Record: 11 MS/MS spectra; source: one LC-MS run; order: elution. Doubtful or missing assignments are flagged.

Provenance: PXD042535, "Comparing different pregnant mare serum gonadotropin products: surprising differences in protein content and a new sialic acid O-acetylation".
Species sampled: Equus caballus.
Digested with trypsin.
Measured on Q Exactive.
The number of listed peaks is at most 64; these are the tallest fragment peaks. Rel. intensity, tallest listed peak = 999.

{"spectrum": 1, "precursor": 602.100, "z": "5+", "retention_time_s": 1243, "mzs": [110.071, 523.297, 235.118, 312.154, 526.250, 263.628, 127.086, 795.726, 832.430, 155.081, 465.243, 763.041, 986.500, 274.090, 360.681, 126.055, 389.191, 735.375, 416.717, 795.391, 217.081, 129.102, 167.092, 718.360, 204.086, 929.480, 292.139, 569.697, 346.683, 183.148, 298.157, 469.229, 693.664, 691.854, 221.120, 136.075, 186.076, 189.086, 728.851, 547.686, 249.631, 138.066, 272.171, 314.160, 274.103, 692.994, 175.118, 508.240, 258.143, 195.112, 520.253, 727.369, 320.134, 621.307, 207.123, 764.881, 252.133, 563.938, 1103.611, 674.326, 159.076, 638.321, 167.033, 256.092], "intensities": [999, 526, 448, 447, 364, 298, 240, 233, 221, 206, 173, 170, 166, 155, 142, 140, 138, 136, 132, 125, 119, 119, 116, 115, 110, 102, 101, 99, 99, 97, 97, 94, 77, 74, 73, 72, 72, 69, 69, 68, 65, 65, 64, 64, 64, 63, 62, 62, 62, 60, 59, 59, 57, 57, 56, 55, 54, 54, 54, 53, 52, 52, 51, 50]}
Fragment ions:
175.118  y1+ +R
272.171  y2+ +P
523.297  y5+ +GPP
638.321  y6+ +D
735.375  y7+ +P
832.430  y8+ +P
416.717  y8++
929.480  y9+ +P
465.243  y9++
986.500  y10+ +G
764.881  y15++
692.994  y20+++
763.041  y22+++ +PL
795.391  y23+++ +P
235.118  b2+ +HP
469.229  b4+ +PH
526.250  b5+ +G
263.628  b5++
312.154  b6++ +P
360.681  b7++ +P
674.326  b19+++
727.369  y14-H2O++
314.160  b3-H2O+
508.240  b5-H2O+
207.123  a2+
127.086  int(GP-CO)
155.081  int(GP)
195.112  int(PP)
252.133  int(GPP)
292.139  int(PH[Carbamidomethyl])
389.191  int(PPH[Carbamidomethyl])
110.071  H immonium
795.726  y23+++ iso1
Match: HPPHGPPPLGPC[Carbamidomethyl]PHGPPPH[Carbamidomethyl]GPPPDGPPPR, 0.60; or HPPHGPPPLGPC[Carbamidomethyl]PH[Carbamidomethyl]GPPPHGPPPDGPPPR, 0.05

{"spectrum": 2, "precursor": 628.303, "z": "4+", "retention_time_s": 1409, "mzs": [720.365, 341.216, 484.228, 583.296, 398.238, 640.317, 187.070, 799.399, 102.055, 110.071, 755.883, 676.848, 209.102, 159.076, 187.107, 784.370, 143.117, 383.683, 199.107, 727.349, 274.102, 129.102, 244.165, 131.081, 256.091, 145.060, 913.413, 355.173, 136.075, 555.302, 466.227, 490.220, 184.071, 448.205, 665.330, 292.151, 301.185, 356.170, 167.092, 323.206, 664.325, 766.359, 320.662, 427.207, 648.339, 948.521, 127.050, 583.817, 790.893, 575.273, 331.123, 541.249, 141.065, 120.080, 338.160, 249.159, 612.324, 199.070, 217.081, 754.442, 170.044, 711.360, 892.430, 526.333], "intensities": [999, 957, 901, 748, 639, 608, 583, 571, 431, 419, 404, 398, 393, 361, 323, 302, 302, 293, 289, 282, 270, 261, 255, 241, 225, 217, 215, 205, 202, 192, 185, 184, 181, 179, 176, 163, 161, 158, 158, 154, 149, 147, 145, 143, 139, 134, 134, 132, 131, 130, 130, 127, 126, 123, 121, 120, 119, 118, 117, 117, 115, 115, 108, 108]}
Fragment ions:
244.165  y2+ +PK
341.216  y3+ +P
583.817  y9++
648.339  y10++ +E
676.848  y11++ +G
720.365  y12++ +S
755.883  y13++ +A
799.399  y14++ +S
892.430  y16++ +GE
209.102  b2+ +HA
356.170  b3+ +F
427.207  b4+ +A
484.228  b5+ +G
583.296  b6+ +V
292.151  b6++
640.317  b7+ +G
320.662  b7++
727.349  b8+ +S
784.370  b9+ +G
913.413  b10+ +E
129.102  y1-H2O+
323.206  y3-H2O+
711.360  y12-H2O++
338.160  b3-H2O+
355.173  b8-H2O++
766.359  b9-H2O+
383.683  b9-H2O++
448.205  b10-H2O++
555.302  a6+
612.324  a7+
127.050  int(GS-H2O)
131.081  int(SA-CO)
141.065  int(SA-H2O)
145.060  int(GS)
159.076  int(SA)
187.070  int(GE)
199.070  int(ES-H2O)
217.081  int(ES)
256.091  int(SGE-H2O)
274.102  int(SGE)
331.123  int(GSGE)
102.055  E immonium
110.071  H immonium
120.080  F immonium
Match: HAFAGVGSGESASGEAFHVEK[Glutaryl]PPK, 0.85
Species: Equus caballus

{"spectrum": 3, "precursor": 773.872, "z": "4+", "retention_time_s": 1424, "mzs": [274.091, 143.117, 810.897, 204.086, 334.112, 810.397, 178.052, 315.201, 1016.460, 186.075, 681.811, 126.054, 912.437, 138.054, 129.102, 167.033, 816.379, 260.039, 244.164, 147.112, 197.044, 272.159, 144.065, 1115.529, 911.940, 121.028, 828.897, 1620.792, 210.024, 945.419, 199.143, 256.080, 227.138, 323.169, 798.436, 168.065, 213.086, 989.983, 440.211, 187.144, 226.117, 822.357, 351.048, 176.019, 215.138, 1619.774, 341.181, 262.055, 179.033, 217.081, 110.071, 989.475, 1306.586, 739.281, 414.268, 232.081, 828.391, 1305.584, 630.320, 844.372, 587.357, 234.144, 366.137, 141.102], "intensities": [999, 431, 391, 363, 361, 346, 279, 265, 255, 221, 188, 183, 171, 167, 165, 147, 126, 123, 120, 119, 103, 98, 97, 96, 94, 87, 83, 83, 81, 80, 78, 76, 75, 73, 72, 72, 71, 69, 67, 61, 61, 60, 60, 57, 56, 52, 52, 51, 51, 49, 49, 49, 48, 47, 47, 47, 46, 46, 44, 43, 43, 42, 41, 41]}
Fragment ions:
147.112  y1+ +K
234.144  y2+ +S
630.320  y6+
816.379  y8+ +GE
945.419  y9+ +E
1016.460  y10+ +A
828.391  y16++
272.159  b2+ +[Carbamidomethyl]-LT
1115.529  b11+
989.475  b19++
129.102  y1-H2O+
341.181  b3-H2O+
143.117  a1+
244.164  a2+
110.071  H immonium
828.897  y16++ iso1
989.983  b19++ iso1
Match: [Carbamidomethyl]-LTSGPSSGNKEPPQPDLNTVAEGETSHASK, 0.15; or LTSGPSSGNK[Carbamidomethyl]EPPQPDLNTVAEGETSHASK, 0.10; or LTSGPSSGNKE[Carbamidomethyl]PPQPDLNTVAEGETSHASK, 0.10

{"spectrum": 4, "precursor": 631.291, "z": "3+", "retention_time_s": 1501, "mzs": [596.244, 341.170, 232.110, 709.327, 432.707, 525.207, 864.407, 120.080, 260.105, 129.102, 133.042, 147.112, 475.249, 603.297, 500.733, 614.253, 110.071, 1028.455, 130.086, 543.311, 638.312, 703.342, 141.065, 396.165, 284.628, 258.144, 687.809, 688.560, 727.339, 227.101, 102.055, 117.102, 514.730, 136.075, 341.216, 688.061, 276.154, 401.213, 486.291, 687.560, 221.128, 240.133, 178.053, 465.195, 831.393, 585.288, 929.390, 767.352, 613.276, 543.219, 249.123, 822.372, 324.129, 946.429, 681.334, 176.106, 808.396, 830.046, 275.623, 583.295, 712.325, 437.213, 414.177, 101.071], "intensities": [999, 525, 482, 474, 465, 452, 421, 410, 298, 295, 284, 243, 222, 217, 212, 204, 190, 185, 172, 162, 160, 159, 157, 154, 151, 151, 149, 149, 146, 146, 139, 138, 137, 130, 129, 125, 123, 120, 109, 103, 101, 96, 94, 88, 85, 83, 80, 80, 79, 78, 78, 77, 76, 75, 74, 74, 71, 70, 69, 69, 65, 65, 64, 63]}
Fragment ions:
147.112  y1+ +K
475.249  y5+
638.312  y6+ +Y
767.352  y7+ +E
864.407  y8+ +P
432.707  y8++
822.372  y15++
249.123  b2+ +FT
929.390  b8+
465.195  b8++
1028.455  b9+ +V
514.730  b9++
129.102  y1-H2O+
130.086  y1-NH3+
221.128  a2+
946.429  prec++
102.055  E immonium
110.071  H immonium
120.080  F immonium
136.075  Y immonium
Match: FTDSHHFGVPEYPSSGK, 0.90

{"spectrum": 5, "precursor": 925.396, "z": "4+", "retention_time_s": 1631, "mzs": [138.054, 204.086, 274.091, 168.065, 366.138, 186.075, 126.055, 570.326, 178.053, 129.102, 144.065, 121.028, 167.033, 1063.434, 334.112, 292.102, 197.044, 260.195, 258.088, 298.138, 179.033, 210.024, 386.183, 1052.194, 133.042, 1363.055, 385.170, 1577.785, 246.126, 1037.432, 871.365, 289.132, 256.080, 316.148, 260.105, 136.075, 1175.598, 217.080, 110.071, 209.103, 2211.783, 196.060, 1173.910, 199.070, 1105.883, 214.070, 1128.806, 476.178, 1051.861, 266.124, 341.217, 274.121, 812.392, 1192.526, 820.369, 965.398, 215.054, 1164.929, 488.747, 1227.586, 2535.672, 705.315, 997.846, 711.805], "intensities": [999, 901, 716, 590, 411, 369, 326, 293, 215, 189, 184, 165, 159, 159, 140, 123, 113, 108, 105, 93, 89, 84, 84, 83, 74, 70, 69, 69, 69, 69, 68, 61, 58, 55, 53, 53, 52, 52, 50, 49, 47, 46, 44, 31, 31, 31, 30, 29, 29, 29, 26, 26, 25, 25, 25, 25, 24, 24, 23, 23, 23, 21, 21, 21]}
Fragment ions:
1063.434  y8+
711.805  y11++ +AC[Carbamidomethyl]K
965.398  y15++
217.080  b2+ +DT
316.148  b3+ +V
476.178  b4+ +C[Carbamidomethyl]
199.070  b2-H2O+
298.138  b3-H2O+
133.042  C(cam) immonium
136.075  Y immonium
Match: DTVC[Carbamidomethyl]LPC[Carbamidomethyl]KPGYYNEATNYEAC[Carbamidomethyl]KPC[Carbamidomethyl]TQC[Carbamidomethyl]NQR selected as M+1, 0.65; or DTVC[Carbamidomethyl]LPC[Carbamidomethyl]KPGYYN[Deamidated]EATNYEAC[Carbamidomethyl]KPC[Carbamidomethyl]TQC[Carbamidomethyl]NQR, 0.25

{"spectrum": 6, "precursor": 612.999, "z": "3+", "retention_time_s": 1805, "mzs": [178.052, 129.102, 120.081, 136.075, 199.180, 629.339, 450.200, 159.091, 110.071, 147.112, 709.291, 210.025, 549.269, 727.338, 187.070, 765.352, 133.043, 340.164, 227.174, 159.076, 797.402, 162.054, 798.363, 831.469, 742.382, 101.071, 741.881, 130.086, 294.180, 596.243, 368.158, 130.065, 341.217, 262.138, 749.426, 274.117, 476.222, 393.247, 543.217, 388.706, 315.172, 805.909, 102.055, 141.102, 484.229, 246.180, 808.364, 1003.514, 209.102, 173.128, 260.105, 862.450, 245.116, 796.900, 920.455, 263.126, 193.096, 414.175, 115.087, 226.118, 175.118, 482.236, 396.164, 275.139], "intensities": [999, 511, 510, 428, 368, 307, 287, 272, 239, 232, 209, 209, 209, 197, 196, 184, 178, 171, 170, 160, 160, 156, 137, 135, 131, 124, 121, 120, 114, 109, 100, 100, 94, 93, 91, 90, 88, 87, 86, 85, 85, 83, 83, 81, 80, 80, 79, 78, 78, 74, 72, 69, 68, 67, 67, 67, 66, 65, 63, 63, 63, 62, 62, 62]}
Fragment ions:
147.112  y1+ +K
294.180  y2+ +F
393.247  y3+ +V
831.469  y7+
1003.514  y8+ +D[Carbamidomethyl]
741.881  y12++
805.909  y13++ +Q
862.450  y14++ +L
227.174  b2+ +IL
129.102  y1-H2O+
130.086  y1-NH3+
796.900  y13-H2O++
797.402  y13-NH3++
199.180  a2+
101.071  Q immonium
120.081  F immonium
136.075  Y immonium
742.382  y12++ iso1
Match: ILQSTYKD[Carbamidomethyl]PNNLVFK, 0.65; or ILQSTYK[Carbamidomethyl]DPNNLVFK, 0.05

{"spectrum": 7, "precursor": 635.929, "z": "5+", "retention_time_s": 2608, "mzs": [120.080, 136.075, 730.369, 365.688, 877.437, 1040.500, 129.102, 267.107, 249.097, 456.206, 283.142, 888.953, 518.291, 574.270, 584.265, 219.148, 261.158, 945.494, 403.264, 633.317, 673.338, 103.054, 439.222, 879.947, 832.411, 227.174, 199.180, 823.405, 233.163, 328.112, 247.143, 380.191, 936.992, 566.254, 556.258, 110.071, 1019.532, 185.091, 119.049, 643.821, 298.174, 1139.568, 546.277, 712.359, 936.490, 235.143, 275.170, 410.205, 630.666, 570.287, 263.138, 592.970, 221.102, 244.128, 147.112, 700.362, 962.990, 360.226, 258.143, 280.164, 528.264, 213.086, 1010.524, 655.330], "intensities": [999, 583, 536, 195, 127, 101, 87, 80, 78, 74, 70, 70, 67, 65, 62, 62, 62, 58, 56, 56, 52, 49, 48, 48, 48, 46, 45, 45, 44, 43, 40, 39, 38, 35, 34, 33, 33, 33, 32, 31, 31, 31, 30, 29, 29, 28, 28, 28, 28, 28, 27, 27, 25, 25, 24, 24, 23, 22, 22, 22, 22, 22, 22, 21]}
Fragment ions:
147.112  y1+ +K
275.170  y2+ +Q
403.264  y3+ +K
518.291  y4+ +D
633.317  y5+ +D
730.369  y6+ +P
365.688  y6++
244.128  y6+++
877.437  y7+ +F
439.222  y7++
1040.500  y8+ +Y
1139.568  y9+ +V
570.287  y9++
643.821  y10++ +F
700.362  y11++ +L
267.107  b2+ +EH
380.191  b3+ +I
574.270  b5+ +GH
673.338  b6+ +V
832.411  b14++
888.953  b15++ +I
592.970  b15+++
945.494  b16++ +L
630.666  b16+++
129.102  y1-H2O+
258.143  y2-NH3+
712.359  y6-H2O+
249.097  b2-H2O+
556.258  b5-H2O+
655.330  b6-H2O+
823.405  b14-H2O++
879.947  b15-H2O++
936.490  b16-H2O++
546.277  a5+
185.091  int(PS)
199.180  int(II-CO)
213.086  int(DP)
219.148  int(FV-CO)
227.174  int(II)
233.163  int(LF-CO)
235.143  int(VY-CO)
247.143  int(FV)
261.158  int(LF)
263.138  int(VY)
280.164  int(PSI-H2O)
298.174  int(PSI)
328.112  int(PDD)
360.226  int(LFV)
410.205  int(FVY)
456.206  int(PDDK)
584.265  int(PDDKQ)
110.071  H immonium
120.080  F immonium
136.075  Y immonium
936.992  b16-H2O++ iso1
Match: EHIGHVW[Oxidation]FTKDPSIILFVYFPDDKQK, 0.40; or EHIGHVWFTKDP[Oxidation]SIILFVYFPDDKQK, 0.30

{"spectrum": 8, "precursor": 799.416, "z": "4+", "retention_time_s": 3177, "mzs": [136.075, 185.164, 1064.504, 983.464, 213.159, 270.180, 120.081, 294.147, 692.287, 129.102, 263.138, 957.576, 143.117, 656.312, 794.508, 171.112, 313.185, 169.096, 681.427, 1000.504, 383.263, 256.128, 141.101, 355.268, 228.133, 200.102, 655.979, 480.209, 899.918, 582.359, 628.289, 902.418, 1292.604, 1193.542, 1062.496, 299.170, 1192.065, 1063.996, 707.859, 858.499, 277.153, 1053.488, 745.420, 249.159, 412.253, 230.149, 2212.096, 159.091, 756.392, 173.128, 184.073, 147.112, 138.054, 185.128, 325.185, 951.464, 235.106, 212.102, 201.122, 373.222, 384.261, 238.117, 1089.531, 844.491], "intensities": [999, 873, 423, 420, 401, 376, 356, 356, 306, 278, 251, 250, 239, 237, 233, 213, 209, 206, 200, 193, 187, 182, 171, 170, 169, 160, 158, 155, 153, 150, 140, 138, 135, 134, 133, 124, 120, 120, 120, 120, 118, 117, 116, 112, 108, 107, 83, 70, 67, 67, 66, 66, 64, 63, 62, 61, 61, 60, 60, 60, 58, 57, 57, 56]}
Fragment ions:
147.112  y1+ +K
294.147  y2+ +M[Oxidation]
480.209  y4+ +AD
692.287  y6+ +PD
1064.504  y9+ +PFK
1193.542  y10+ +E
1292.604  y11+ +V
983.464  y18++
655.979  y18+++
1062.496  y20++ +GT
213.159  b2+ +LV
270.180  b3+ +G
383.263  b4+ +I
681.427  b7+ +VQA
794.508  b8+ +L
957.576  b9+ +Y
129.102  y1-H2O+
230.149  y2-CH4SO+
628.289  y6-CH4SO+
1000.504  y9-CH4SO+
951.464  y18-CH4SO++
1053.488  y20-H2O++
1192.065  y22-NH3++
185.164  a2+
355.268  a4+
141.101  int(PA-CO)
143.117  int(GI-CO)
169.096  int(PA)
171.112  int(GI)
185.128  int(AL)
200.102  int(QA)
228.133  int(VQ)
235.106  int(SF)
238.117  int(GTP-H2O)
249.159  int(LY-CO)
256.128  int(GTP)
277.153  int(LY)
299.170  int(VQA)
313.185  int(QAL)
373.222  int(PFK)
412.253  int(IVQA)
120.081  F immonium
136.075  Y immonium
656.312  y18+++ iso1
Match: LVGIVQALYLGTPASFEAAVEPFKPDADM[Oxidation]K selected as M+1, 0.99
Species: Equus caballus

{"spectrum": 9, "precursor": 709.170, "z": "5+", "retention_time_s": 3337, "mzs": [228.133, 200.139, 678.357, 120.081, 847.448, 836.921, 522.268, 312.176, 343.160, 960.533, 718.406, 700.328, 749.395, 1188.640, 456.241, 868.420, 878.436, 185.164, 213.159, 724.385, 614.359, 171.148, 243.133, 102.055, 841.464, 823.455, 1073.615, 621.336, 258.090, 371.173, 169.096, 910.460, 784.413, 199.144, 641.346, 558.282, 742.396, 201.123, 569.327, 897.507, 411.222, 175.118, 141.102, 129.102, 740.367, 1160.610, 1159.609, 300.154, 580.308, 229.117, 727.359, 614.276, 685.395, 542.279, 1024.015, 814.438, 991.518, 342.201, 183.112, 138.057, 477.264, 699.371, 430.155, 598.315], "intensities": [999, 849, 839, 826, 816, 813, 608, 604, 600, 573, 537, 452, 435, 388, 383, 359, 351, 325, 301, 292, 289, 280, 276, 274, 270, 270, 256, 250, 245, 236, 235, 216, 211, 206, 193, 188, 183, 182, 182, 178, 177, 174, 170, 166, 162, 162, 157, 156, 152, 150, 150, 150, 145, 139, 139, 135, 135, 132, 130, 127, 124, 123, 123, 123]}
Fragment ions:
175.118  y1+ +R
522.268  y4+ +SLM[Oxidation]
621.336  y5+ +V
678.357  y6+ +G
749.395  y7+ +A
878.436  y8+ +E
991.518  y9+ +L
1159.609  y11+ +PA
580.308  y11++
213.159  b2+ +VL
542.279  b5+ +AEE
641.346  b6+ +V
742.396  b7+ +T
841.464  b8+ +V
614.359  y6-CH4SO+
685.395  y7-CH4SO+
814.438  y8-CH4SO+
724.385  b7-H2O+
823.455  b8-H2O+
185.164  a2+
228.133  int(AGV)
300.154  int(LEG)
342.201  int(VLE)
371.173  int(LPC[Carbamidomethyl])
411.222  int(PALE)
430.155  int(EGQD)
700.328  int(PC[Carbamidomethyl]LLTD)
102.055  E immonium
1160.610  y11+ iso1
Match: VLAEEVTVLEGQDALLPC[Carbamidomethyl]LLTDPALEAGVSLM[Oxidation]R selected as M+3, 0.75; or VLAEEVTVLEGQ[Deamidated]DALLPC[Carbamidomethyl]LLTDPALEAGVSLM[Oxidation]R selected as M+2, 0.10
Species: Equus caballus

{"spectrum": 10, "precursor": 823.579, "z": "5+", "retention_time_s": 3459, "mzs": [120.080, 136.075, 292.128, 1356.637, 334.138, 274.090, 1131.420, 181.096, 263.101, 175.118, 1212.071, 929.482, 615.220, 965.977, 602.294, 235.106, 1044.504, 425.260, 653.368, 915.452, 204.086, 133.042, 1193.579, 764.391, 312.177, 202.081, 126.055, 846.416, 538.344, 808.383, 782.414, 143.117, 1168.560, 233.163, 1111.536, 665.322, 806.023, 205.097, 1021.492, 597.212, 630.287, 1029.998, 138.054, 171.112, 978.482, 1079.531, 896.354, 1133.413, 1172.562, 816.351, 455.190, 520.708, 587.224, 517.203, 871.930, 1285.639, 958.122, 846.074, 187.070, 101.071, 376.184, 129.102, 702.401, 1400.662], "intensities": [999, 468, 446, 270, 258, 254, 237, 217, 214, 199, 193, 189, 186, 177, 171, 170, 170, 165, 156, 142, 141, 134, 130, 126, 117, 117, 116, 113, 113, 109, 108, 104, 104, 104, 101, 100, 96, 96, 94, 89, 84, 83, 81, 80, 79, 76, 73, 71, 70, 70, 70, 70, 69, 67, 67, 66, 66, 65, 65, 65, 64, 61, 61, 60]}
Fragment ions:
175.118  y1+ +R
312.177  y2+ +H
425.260  y3+ +L
538.344  y4+ +I
653.368  y5+ +D
782.414  y6+ +E
929.482  y7+ +F
1044.504  y8+ +D
1172.562  y9+ +Q
1285.639  y10+ +L
1400.662  y11+ +D
871.930  y14++ +VDK
915.452  y15++ +S
965.977  y16++ +T
1029.998  y17++ +Q
1111.536  y18++ +Y
1168.560  y19++ +N
1212.071  y20++ +S
808.383  y20+++
846.074  y21+++ +L
205.097  b2+ +FG
292.128  b3+ +S
455.190  b4+ +Y
615.220  b5+ +C[Carbamidomethyl]
1131.420  b10+
1021.492  y17-NH3++
597.212  b5-H2O+
896.354  b8-H2O+
587.224  a5+
143.117  int(GI-CO)
171.112  int(GI)
187.070  int(AD)
202.081  int(SN)
235.106  int(DF-CO)
263.101  int(DF)
334.138  int(ADF)
376.184  int(DFL)
517.203  int(PTTC[Carbamidomethyl]G)
630.287  int(PTTC[Carbamidomethyl]GI)
101.071  Q immonium
120.080  F immonium
133.042  C(cam) immonium
136.075  Y immonium
846.416  y21+++ iso1
Match: FGSYC[Carbamidomethyl]PTTC[Carbamidomethyl]GIADFLSNYQTSVDKDLQDFEDILHR selected as M+1, 0.99
Species: Equus caballus

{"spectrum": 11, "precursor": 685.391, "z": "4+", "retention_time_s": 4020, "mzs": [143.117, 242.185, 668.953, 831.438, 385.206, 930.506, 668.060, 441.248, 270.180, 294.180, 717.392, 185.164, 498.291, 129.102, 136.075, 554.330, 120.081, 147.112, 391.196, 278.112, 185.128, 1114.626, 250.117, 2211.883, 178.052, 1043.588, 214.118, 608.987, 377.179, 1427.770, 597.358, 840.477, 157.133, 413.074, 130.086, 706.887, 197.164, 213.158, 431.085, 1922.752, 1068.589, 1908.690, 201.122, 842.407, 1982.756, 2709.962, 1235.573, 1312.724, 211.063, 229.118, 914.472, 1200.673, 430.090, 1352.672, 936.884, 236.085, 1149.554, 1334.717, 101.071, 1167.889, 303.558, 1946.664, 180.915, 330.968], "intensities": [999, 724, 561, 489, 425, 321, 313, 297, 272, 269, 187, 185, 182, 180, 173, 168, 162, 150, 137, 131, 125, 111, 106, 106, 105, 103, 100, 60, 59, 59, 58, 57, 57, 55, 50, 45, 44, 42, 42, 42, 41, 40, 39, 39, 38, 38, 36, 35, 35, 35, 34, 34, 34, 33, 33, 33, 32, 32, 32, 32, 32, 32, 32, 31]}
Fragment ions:
147.112  y1+ +K
294.180  y2+ +F
441.248  y3+ +F
554.330  y4+ +I
717.392  y5+ +Y
831.438  y6+ +N
930.506  y7+ +V
1043.588  y8+ +L
1114.626  y9+ +A
270.180  b2+ +[Carbamidomethyl]-IV
385.206  b3+ +D
498.291  b4+ +L
597.358  b5+ +V
840.477  b7+ +KD
1068.589  b9+ +LD
706.887  b12++ +KDT
129.102  y1-H2O+
130.086  y1-NH3+
143.117  a1+
242.185  a2+
157.133  int(LA-CO)
185.128  int(LA)
185.164  int(LV-CO)
201.122  int(TV)
213.158  int(LV)
214.118  int(VN)
229.118  int(DL)
250.117  int(NY-CO)
278.112  int(NY)
377.179  int(VNY)
391.196  int(NYI)
120.081  F immonium
136.075  Y immonium
Match: [Carbamidomethyl]-IVDLVKDLDKDTVLALVNYIFFK, 0.75